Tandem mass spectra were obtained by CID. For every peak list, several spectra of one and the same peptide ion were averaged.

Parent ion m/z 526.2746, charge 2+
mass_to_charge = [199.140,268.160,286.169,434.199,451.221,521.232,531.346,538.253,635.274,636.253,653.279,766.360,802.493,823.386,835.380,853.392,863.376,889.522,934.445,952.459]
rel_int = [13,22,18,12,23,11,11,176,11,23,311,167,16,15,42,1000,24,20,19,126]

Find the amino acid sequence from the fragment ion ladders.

Precursor m/z 526.2746 at 2+ works out to 1050.535 Da neutral mass.

y ions: C-terminus first, starting mass water plus a proton (19.018):
y(n) 451.221: +432.203 = a gap that this step does not resolve
y(n) 538.253: +87.032 = S
y(n) 653.279: +115.026 = D
y(n) 766.360: +113.081 = L/I
y(n) 853.392: +87.032 = S
y(n) 952.459: +99.067 = V
MH+ minus the last y ion: 99.08 = V

With a proton (1.007) as the starting point, the b ladder from the N-terminus reads:
b2 199.140: +198.133 = tentatively V + V
b3 286.169: +87.029 = S

These singly charged ions give only part of the sequence: VVSLDS(432.203 Da). Read L as L or I.

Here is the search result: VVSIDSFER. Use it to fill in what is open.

- FER: calculated 432.212, observed 432.203
Its calculated mass is 1050.535 Da, and the precursor gives 1050.535.

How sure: confident, 99%
Explained peaks:
* 451.221 = y3
* 538.253 = y4
* 653.279 = y5
* 766.360 = y6
* 853.392 = y7
* 952.459 = y8
* 199.140 = b2
* 286.169 = b3
* 434.199 = y3-NH3
* 521.232 = y4-NH3
* 635.274 = y5-H2O
* 636.253 = y5-NH3
* 835.380 = y7-H2O
* 934.445 = y8-H2O
* 268.160 = b3-H2O